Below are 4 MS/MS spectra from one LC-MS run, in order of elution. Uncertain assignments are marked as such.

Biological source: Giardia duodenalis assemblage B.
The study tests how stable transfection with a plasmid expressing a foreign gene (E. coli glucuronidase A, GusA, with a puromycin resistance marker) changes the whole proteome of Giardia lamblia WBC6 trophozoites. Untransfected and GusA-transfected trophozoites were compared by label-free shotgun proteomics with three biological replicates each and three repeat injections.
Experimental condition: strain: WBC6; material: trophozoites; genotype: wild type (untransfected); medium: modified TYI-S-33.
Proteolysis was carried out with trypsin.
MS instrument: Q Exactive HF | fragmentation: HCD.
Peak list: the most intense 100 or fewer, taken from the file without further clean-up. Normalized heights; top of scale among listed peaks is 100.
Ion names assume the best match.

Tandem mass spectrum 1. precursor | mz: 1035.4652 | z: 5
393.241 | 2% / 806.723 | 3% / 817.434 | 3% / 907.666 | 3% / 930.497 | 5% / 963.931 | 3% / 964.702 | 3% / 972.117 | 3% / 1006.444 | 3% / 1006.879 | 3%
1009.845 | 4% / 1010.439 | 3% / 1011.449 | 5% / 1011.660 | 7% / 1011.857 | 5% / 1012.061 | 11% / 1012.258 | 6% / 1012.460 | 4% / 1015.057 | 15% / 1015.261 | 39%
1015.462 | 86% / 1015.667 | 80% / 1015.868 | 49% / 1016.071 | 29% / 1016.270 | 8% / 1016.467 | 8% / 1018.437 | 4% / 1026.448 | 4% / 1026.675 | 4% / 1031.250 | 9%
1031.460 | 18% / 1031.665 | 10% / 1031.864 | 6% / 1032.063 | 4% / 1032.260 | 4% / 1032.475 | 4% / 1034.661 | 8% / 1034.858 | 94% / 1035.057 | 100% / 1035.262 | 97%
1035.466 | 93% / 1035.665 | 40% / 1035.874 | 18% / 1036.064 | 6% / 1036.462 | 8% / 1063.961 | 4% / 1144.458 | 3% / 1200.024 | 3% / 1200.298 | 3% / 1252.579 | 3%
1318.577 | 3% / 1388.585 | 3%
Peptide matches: no peptide assigned
Observed mass: 5172.290 Da

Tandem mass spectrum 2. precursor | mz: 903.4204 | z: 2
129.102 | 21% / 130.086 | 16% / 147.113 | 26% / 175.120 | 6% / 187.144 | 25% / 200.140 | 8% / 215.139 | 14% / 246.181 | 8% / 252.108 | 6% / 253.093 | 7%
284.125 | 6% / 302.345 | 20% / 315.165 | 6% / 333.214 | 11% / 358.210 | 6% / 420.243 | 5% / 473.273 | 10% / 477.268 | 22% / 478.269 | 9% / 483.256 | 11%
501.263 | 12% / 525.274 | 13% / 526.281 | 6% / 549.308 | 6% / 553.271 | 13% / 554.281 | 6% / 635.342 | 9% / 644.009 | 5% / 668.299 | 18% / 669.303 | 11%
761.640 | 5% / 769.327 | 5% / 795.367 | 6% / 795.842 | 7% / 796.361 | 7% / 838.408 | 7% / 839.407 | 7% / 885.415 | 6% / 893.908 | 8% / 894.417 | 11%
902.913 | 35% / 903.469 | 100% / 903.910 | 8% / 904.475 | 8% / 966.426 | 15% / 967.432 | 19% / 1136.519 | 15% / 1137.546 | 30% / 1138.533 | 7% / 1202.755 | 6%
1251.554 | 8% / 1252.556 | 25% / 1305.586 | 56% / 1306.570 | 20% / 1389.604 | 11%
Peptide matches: no confident match
Observed mass: 1804.826 Da

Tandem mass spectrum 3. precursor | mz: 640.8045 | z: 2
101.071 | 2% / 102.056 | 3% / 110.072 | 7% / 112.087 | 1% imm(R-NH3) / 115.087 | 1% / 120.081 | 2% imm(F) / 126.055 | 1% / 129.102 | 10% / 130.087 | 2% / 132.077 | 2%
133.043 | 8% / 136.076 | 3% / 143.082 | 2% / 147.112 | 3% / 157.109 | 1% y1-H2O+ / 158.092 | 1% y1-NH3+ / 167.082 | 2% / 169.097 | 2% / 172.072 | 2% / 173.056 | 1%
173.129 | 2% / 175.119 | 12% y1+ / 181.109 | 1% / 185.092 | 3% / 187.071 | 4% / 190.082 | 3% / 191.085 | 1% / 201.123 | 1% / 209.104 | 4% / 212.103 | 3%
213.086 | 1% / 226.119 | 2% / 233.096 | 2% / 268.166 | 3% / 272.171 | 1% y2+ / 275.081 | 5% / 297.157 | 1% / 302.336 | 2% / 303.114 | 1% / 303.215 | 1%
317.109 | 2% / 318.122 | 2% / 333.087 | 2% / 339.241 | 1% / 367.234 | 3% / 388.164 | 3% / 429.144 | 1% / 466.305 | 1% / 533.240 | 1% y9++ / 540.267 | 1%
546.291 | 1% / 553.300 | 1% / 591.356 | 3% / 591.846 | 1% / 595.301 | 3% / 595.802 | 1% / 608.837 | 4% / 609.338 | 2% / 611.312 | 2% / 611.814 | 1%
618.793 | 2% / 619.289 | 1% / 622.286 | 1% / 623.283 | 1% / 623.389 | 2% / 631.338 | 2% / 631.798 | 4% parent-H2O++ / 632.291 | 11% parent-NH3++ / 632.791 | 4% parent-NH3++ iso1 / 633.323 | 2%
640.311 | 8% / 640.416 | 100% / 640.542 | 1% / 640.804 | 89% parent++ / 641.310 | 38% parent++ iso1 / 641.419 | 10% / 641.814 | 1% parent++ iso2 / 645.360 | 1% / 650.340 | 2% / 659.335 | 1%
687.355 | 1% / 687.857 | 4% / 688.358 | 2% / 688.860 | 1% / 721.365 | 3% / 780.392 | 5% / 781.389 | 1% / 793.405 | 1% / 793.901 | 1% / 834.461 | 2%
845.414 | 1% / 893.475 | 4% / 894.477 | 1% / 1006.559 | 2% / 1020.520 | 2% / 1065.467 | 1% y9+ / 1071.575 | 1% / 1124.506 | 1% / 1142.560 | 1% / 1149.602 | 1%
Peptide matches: {"KSPDDFTMSPR": "low", "RTAC(cam)GIWTC(cam)R": "very low"}
Observed mass: 1279.594 Da

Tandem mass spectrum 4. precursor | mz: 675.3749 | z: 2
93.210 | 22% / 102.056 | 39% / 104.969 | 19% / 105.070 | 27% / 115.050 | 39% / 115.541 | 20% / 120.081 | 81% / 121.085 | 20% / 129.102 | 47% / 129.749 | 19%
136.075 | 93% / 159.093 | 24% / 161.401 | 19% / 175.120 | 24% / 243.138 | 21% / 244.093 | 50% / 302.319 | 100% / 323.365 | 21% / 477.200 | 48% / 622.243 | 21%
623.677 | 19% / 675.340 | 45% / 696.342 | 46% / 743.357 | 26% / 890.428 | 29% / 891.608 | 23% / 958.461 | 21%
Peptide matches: no confident match
Observed mass: 1348.735 Da